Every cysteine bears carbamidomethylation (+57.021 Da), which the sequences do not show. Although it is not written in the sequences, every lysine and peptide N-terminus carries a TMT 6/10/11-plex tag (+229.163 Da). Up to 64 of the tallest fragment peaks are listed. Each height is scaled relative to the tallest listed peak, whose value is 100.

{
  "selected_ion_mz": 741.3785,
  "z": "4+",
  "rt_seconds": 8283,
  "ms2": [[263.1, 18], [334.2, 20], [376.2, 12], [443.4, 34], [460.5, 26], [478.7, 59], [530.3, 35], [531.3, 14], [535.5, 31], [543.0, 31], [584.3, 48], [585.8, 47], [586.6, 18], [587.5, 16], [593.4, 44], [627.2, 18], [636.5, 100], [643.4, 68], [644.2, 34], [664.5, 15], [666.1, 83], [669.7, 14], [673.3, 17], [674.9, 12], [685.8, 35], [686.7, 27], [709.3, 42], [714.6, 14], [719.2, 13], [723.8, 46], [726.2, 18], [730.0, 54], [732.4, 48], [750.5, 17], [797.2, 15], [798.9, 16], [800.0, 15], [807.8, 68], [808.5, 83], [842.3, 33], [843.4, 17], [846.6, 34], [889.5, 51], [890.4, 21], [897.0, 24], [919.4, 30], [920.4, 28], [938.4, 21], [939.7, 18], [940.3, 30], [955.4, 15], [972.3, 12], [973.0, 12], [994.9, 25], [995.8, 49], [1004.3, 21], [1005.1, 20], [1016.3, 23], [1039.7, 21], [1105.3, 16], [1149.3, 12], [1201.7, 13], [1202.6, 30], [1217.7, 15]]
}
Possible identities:
1. WPAEELETYDEVTTLAMSHPGK (confidence 99%)
Molecular formula: C127[13C]8H206N28[15N]2O42S
Calculated mass: 2961.4836 Da
Precursor error: +0.4 ppm
Backbone bonds with an ion: 16 of 21
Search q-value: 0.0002
Species: Paratrimastix pyriformis
Observed mass: 2961.485 Da
Residues the ladder does not order: W1-A3, L15-A16, P20-G21
Assignments: y4++ at 334.2 | y1+ at 376.2 | y6++ at 443.4 | y3+ at 530.3 | y3+ 13C at 531.3 | y8++ at 535.5 | b3+ at 584.3 | y9++ at 585.8 | y14+++ or b8++ at 593.4 | y15+++ at 627.2 | y10++ at 636.5 | y11++ at 685.8 | y12++ at 750.5 | b11++ at 797.2 | y13++ at 807.8 | b5+ at 842.3 | b5+ 13C at 843.4 | b12++ at 846.6 | y14++ at 889.5 | b13++ at 897.0 | y15++ at 940.3 | b6+ at 955.4 | b15-H2O++ at 994.9 | b15++ or y16++ at 1004.3 | b16++ at 1039.7 | b17++ at 1105.3

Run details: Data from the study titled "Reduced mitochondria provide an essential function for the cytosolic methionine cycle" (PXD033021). Organism(s): Paratrimastix pyriformis. The sample: material: cells; tmt channels: differential centrifugation subcellular fractions (LOPIT). Peptides were generated by digestion with trypsin. The instrument in this experiment was Orbitrap Fusion; ions were fragmented by CID. The fragment scans are low resolution (about ±0.5 m/z).